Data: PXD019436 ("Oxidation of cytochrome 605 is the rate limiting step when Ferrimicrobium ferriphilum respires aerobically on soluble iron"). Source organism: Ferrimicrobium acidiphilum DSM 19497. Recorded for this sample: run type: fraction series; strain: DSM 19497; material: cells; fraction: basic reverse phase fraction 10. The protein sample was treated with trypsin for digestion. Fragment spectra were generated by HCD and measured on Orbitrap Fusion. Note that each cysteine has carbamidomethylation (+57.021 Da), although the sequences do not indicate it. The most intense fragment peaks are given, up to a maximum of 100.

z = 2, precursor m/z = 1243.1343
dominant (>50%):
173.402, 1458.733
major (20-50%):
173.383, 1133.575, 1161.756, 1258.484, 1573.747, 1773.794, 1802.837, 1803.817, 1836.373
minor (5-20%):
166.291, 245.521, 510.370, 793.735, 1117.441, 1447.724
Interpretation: IAQVASISAADPEVGQMISEAIER
Confidence in the match: 0.60
Measured neutral mass: 2484.254 Da
Peak labels:
- y13, 1458.733
- y10, 1133.575
- y17, 1802.837
- y14, 1573.747